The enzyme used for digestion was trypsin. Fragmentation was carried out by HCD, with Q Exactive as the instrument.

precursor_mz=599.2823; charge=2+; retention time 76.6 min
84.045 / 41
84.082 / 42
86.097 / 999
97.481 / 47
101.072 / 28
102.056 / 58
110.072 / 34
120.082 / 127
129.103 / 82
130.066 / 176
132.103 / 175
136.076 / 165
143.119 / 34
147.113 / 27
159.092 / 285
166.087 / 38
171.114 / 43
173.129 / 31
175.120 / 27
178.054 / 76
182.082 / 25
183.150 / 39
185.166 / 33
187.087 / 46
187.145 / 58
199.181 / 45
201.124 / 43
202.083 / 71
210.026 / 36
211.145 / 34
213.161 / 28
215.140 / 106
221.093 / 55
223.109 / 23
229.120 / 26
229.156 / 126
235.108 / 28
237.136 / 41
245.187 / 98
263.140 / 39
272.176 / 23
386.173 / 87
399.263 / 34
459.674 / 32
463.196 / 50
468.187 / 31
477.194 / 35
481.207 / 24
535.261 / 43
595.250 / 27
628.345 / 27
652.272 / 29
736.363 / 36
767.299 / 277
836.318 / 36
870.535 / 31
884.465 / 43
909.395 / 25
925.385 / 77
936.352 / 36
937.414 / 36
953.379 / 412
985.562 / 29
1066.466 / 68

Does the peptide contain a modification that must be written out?
None to report.

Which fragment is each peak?
132.103: y1 +I; 245.187: y2 +L; 237.136: b2 +VH; 481.207: b4 +DE; 595.250: b5 +N; 652.272: b6 +G; 767.299: b7 +D; 953.379: b8 +W; 477.194: b8++; 1066.466: b9 +L; 463.196: b4-H2O; 936.352: b8-NH3; 468.187: b8-H2O++; 925.385: a8; 84.045: imm(E-H2O); 86.097: imm(L/I); 102.056: imm(E); 110.072: imm(H); 159.092: imm(W)

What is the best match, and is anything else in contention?
VHDENGDWLI
ID confidence: 99%
Close rivals: n/a

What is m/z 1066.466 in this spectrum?
mz=1066.466; ion=b9; description=the first 9 residues (VHDENGDWL), charge 1+

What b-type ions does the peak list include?
b2, b4, b5, b6, b7, b8 and b9.

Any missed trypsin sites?
No.

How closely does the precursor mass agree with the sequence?
The theoretical m/z is 599.2804, which gives an error of +3.2 ppm.